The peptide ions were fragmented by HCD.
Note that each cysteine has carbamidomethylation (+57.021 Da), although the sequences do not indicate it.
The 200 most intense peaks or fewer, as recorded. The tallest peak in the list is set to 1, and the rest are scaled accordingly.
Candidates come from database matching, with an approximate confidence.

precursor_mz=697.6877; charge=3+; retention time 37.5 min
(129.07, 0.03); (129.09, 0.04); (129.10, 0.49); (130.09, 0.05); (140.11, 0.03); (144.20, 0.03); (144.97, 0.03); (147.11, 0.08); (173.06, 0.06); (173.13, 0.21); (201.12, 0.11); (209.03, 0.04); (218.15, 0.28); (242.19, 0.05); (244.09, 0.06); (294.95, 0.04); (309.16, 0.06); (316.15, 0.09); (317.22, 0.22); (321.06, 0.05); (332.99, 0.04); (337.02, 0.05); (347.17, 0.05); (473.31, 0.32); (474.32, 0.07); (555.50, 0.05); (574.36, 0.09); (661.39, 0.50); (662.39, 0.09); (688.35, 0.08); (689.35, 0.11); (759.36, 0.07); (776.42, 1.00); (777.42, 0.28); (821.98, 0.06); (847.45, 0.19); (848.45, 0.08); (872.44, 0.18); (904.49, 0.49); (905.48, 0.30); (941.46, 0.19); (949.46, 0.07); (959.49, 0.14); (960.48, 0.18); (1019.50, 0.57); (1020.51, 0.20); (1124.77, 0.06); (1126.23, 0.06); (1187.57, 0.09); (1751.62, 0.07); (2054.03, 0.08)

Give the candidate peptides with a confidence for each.
LKEEDGSLSLDGADSTGVVAK
Assignment confidence: firm

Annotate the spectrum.
GA internal 129.07, y1-H2O 129.10, y1-NH3 130.09, y1 147.11, DG internal 173.06, y2-NH3 201.12, y2 218.15, b2 242.19, DGA internal 244.09, SLD internal 316.15, y3 317.22, y5 473.31, y6 574.36, y7 661.39, y7 isotope 662.39, b7 759.36, y8 776.42, y8 isotope 777.42, y9 847.45, y9 isotope 848.45, b8 872.44, b9-H2O 941.46, y11 1019.50, y11 isotope 1020.51, b11 1187.57

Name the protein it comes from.
Transcription intermediary factor 1-beta (TRIM28, Q13263), residues 675 to 695.

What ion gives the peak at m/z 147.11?
Identity of m/z 147.11: y1 - the last residue (K), charge 1+.